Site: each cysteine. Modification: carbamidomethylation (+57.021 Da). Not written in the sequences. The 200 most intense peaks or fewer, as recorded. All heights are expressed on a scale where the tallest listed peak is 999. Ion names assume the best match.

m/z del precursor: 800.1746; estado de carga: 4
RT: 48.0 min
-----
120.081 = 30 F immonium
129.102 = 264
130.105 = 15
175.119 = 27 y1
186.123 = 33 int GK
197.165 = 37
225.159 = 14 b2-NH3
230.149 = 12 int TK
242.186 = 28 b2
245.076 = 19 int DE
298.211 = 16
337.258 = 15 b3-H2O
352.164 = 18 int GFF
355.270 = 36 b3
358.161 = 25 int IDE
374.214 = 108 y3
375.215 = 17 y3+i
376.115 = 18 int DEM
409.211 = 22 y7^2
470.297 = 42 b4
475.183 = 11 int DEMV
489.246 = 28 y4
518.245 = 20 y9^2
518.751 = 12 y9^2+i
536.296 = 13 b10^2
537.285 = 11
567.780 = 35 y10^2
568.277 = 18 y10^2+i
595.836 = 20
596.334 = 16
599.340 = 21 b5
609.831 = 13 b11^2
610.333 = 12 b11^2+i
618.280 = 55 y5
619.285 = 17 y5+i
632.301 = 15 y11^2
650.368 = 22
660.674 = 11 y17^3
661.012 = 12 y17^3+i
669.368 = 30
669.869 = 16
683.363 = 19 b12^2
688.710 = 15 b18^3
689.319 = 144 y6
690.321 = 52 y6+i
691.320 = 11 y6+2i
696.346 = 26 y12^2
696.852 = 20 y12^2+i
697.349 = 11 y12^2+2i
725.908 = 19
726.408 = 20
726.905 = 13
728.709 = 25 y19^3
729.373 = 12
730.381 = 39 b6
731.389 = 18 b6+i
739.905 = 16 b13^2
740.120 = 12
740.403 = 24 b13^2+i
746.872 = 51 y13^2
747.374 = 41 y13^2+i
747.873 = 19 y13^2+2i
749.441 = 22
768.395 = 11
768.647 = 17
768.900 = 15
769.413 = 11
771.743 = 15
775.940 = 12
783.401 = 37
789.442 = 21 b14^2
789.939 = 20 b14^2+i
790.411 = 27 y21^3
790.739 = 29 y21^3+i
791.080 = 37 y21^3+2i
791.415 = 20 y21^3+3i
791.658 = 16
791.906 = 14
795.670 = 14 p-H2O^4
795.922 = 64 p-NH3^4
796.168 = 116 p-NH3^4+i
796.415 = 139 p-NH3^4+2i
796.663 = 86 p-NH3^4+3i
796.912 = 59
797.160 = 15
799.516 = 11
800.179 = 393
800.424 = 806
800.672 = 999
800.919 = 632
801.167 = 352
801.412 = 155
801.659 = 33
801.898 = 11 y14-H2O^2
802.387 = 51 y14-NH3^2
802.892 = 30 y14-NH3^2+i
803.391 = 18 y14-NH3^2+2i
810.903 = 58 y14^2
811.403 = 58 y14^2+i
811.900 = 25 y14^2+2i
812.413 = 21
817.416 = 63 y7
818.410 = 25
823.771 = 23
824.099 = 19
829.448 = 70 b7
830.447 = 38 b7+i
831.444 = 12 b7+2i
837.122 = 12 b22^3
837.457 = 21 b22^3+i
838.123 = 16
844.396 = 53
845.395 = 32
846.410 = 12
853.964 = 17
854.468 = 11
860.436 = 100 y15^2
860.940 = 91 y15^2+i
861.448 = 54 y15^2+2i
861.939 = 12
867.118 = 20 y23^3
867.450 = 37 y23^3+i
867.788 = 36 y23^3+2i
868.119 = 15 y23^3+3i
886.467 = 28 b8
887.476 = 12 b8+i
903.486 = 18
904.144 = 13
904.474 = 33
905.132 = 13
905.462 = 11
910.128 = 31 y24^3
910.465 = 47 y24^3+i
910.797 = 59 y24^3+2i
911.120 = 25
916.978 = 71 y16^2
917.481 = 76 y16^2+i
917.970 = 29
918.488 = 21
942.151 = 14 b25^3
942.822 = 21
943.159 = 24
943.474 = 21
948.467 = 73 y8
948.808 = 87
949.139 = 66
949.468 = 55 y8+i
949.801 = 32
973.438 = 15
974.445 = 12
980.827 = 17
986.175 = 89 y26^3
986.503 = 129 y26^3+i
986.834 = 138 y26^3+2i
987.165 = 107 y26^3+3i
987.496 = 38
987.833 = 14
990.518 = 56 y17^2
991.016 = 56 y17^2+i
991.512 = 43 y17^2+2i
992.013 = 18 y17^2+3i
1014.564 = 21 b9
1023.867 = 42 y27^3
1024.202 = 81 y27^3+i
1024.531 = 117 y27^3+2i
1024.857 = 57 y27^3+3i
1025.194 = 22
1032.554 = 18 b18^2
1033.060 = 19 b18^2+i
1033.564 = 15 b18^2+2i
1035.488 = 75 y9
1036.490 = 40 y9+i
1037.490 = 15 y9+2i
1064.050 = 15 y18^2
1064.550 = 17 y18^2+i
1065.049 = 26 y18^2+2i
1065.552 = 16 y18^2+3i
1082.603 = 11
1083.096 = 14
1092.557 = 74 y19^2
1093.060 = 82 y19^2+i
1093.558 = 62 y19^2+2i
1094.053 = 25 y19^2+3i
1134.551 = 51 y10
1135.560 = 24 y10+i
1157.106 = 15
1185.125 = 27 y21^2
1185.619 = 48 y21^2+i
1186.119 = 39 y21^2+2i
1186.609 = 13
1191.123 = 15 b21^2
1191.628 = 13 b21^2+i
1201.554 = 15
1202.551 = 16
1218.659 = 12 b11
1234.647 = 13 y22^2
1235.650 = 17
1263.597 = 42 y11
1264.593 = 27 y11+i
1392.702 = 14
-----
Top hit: KLIDEMVGKGFFLVQTKEVSMKAEDAQR, probability 0.99
Modifications: none
Calculated mass: 3196.6624 Da
Explained intensity: 49%
Bonds covered: 26 of 27
Organism: Homo sapiens
Precursor neutral mass: 3196.669 Da
Residues the ladder does not order: A26-Q27

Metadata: Species: Homo sapiens. Protein digestion was performed with trypsin. The peptide ions were fragmented by HCD.